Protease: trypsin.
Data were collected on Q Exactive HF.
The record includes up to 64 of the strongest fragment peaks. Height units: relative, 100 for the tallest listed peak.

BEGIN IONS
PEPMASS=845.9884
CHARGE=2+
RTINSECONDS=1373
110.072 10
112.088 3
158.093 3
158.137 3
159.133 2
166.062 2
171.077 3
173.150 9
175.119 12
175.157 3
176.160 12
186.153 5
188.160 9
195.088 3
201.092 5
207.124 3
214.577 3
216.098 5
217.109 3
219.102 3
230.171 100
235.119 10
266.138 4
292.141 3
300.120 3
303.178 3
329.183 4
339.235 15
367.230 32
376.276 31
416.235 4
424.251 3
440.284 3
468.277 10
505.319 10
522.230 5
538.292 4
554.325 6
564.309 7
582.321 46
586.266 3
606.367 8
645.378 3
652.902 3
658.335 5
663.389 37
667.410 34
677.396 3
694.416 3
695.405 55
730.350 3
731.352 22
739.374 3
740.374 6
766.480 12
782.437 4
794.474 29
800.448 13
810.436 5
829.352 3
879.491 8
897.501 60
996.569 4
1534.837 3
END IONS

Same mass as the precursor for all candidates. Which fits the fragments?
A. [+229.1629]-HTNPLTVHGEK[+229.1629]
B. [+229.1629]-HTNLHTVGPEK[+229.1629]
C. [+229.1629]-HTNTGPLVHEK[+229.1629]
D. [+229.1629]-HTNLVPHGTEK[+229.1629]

Answer: D

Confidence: 99%
Peaks accounted for: 376.276 [y1 +K[+229.1629]], 505.319 [y2 +E], 606.367 [y3 +T], 663.389 [y4 +G], 800.448 [y5 +H], 897.501 [y6 +P], 996.569 [y7 +V], 367.230 [b1 +[+229.1629]-H], 468.277 [b2 +T], 582.321 [b3 +N], 695.405 [b4 +L], 794.474 [b5 +V], 645.378 [y4-H2O], 782.437 [y5-H2O], 879.491 [y6-H2O], 564.309 [b3-H2O], 677.396 [b4-H2O], 339.235 [a1], 440.284 [a2], 554.325 [a3], 667.410 [a4], 766.480 [a5], 195.088 [int HG], 207.124 [int PH-CO], 216.098 [int TN], 235.119 [int PH], 292.141 [int PHG], 329.183 [int TNL], 522.230 [int PHGTE], 110.072 [H immonium], 230.171 [intact tag]